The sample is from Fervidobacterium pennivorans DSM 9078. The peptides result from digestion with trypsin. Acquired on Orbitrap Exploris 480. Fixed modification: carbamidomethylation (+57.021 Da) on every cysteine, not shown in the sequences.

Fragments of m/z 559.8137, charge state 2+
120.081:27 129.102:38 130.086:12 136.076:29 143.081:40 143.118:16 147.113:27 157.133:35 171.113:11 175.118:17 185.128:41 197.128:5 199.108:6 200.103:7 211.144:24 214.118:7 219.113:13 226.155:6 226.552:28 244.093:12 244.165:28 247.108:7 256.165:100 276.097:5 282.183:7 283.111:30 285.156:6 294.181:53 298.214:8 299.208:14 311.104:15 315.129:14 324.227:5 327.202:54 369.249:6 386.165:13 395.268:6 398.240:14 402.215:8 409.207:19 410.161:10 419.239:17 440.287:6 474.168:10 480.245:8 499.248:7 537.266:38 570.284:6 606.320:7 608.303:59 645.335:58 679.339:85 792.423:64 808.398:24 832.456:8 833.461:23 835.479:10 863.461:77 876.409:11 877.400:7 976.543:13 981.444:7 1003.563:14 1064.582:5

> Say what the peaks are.
147.113: y1, 294.181: y2, 409.207: y3, 480.245: y4, 537.266: y5, 608.303: y6, 679.339: y7, 792.423: y8, 863.461: y9, 976.543: y10, 143.081: b2, 256.165: b3, 327.202: b4, 440.287: b5, 129.102: y1-18, 130.086: y1-17, 299.208: a4, 157.133: int AI-28, 185.128: int AI, 200.103: int AAG, 244.093: int GAD, 298.214: int IAL, 315.129: int AGAD, 369.249: int AIAL, 120.081: F immonium

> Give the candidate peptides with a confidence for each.
AAIALAAGADFK [0.99]
Further peaks fit a co-eluting peptide: M[+15.9949]YYPEPFR (2+, m/z 559.75): 175.118: y1, 311.104: b2, 419.239: y3, 474.168: b3, 645.335: y5, 808.398: y6